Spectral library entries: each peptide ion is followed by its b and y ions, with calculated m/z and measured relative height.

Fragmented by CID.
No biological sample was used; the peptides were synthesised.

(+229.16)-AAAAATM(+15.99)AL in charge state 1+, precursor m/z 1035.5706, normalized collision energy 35
(301.207 2) [b_1]; (372.244 12) [b_2]; (443.282 23) [b_3]; (514.319 32) [b_4]; (522.259 2) [y_5]
(585.356 47) [b_5]; (664.333 3) [y_7]; (686.403 45) [b_6]; (735.371 5) [y_8]; (833.439 39) [b_7]
(904.476 100) [b_8]

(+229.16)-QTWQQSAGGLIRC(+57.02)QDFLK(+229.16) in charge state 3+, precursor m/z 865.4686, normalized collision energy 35
(358.229 7) [b_1]; (376.276 18) [y_1]; (459.276 7) [b_2]; (489.360 6) [y_2]; (598.326 4) [y_7++]
(636.428 47) [y_3]; (645.356 8) [b_3]; (654.868 4) [y_8++]; (711.410 2) [y_9++]; (739.921 2) [y_10++]
(751.455 9) [y_4]; (768.432 12) [y_11++]; (773.414 10) [b_4]; (778.431 9) [b_12++]; (803.951 7) [y_12++]
(847.466 15) [y_13++]; (879.514 4) [y_5]; (901.473 8) [b_5]; (911.496 10) [y_14++]; (922.475 6) [b_14++]
(975.525 13) [y_15++]; (979.989 100) [b_15++]; (988.505 5) [b_6]; (1039.544 10) [y_6]; (1053.523 9) [b_16++]
(1059.542 6) [b_7]; (1068.565 18) [y_16++]; (1110.065 9) [b_17++]; (1116.564 4) [b_8]; (1119.089 40) [y_17++]
(1173.585 7) [b_9]; (1195.646 2) [y_7]; (1286.669 4) [b_10]; (1399.753 3) [b_11]; (1555.854 2) [b_12]

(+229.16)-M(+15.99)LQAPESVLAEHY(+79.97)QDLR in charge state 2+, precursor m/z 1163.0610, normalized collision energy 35
(377.206 8) [b_1]; (403.230 5) [y_3]; (490.290 15) [b_2]; (531.289 9) [y_4]; (618.348 38) [b_3]
(662.308 2) [y_10++]; (689.385 57) [b_4]; (770.346 6) [y_12++]; (774.318 16) [y_5]; (776.406 5) [b_12++]
(786.438 2) [b_5]; (818.872 9) [y_13++]; (854.391 4) [y_14++]; (897.920 12) [b_13++]; (911.377 64) [y_6]
(915.481 28) [b_6]; (918.420 2) [y_15++]; (961.950 12) [b_14++]; (974.962 28) [y_16++]; (1002.513 17) [b_7]
(1019.463 13) [b_15++]; (1040.420 13) [y_7]; (1076.005 47) [b_16++]; (1101.581 49) [b_8]; (1111.457 50) [y_8]
(1214.665 34) [b_9]; (1224.541 48) [y_9]; (1285.702 24) [b_10]; (1323.609 12) [y_10]; (1410.641 43) [y_11]
(1414.745 37) [b_11]; (1539.684 22) [y_12]; (1551.804 12) [b_12]; (1636.737 100) [y_13]; (1707.774 38) [y_14]
(1794.833 4) [b_13]; (1922.892 5) [b_14]; (1948.916 16) [y_16]

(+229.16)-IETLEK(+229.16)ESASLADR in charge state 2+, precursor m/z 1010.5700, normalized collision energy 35
(343.254 7) [b_1]; (360.188 3) [y_7++]; (361.183 4) [y_3]; (472.297 18) [b_2]; (474.267 5) [y_4]
(561.299 7) [y_5]; (573.345 15) [b_3]; (603.338 12) [y_9++]; (632.336 5) [y_6]; (651.389 8) [b_7++]
(667.859 6) [y_10++]; (686.429 13) [b_4]; (694.906 4) [b_8++]; (719.368 29) [y_7]; (724.401 9) [y_11++]
(730.424 7) [b_9++]; (773.940 15) [b_10++]; (774.925 27) [y_12++]; (815.471 26) [b_5]; (830.482 11) [b_11++]
(839.446 22) [y_13++]; (848.411 12) [y_8]; (866.001 19) [b_12++]; (923.514 100) [b_13++]; (1172.729 15) [b_6]
(1205.669 36) [y_9]; (1301.772 25) [b_7]; (1334.711 14) [y_10]; (1388.804 9) [b_8]; (1447.795 8) [y_11]
(1459.841 6) [b_9]; (1546.873 4) [b_10]; (1548.843 13) [y_12]; (1659.957 10) [b_11]; (1677.886 14) [y_13]
(1730.994 6) [b_12]; (1846.021 84) [b_13]

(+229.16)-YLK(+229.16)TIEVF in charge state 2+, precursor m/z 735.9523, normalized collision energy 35
(393.234 5) [b_1]; (394.197 3) [y_3]; (483.297 8) [y_6++]; (506.318 6) [b_2]; (507.281 8) [y_4]
(539.357 17) [b_5++]; (603.879 100) [b_6++]; (653.413 71) [b_7++]; (964.623 1) [b_4]; (965.587 4) [y_6]
(1077.707 1) [b_5]; (1078.671 5) [y_7]; (1206.750 1) [b_6]

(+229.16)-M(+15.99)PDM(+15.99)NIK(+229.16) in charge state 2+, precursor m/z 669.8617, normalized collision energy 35
(376.276 40) [y_1]; (377.206 67) [b_1]; (433.236 3) [y_5++]; (474.258 5) [b_2]; (481.763 14) [y_6++]
(489.360 8) [y_2]; (589.285 60) [b_3]; (603.403 14) [y_3]; (736.321 3) [b_4]; (750.438 76) [y_4]
(850.364 4) [b_5]; (865.465 4) [y_5]; (962.518 100) [y_6]; (963.448 53) [b_6]

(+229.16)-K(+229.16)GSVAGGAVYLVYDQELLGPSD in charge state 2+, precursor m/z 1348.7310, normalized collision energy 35
(488.235 1) [y_5]; (587.428 4) [b_1]; (601.319 2) [y_6]; (731.482 20) [b_3]; (780.979 17) [b_12++]
(830.550 6) [b_4]; (858.420 2) [y_8]; (862.511 9) [b_13++]; (901.587 7) [b_5]; (920.024 46) [b_14++]
(958.609 3) [b_6]; (984.054 18) [b_15++]; (1015.630 4) [b_7]; (1048.575 95) [b_16++]; (1086.667 13) [b_8]
(1105.117 100) [b_17++]; (1136.511 1) [y_10]; (1161.659 60) [b_18++]; (1185.736 24) [b_9]; (1190.170 37) [b_19++]
(1282.212 2) [b_21++]; (1348.663 5) [y_12]; (1461.883 19) [b_11]; (1560.951 28) [b_12]; (1724.015 8) [b_13]
(1839.042 14) [b_14]; (1967.100 2) [b_15]

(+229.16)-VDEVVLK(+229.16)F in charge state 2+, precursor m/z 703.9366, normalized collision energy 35
(329.239 7) [b_1]; (444.266 18) [b_2]; (523.344 11) [y_2]; (539.821 100) [y_7++]; (573.308 15) [b_3]
(621.397 50) [b_7++]; (636.428 9) [y_3]; (672.377 26) [b_4]; (735.497 6) [y_4]; (771.445 10) [b_5]
(834.565 5) [y_5]; (884.529 7) [b_6]; (963.608 15) [y_6]; (1078.635 9) [y_7]

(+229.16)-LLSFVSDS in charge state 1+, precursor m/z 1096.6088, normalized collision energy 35
(343.254 7) [b_1]; (456.338 13) [b_2]; (543.370 18) [b_3]; (690.439 36) [b_4]; (789.507 53) [b_5]
(876.539 20) [b_6]; (991.566 100) [b_7]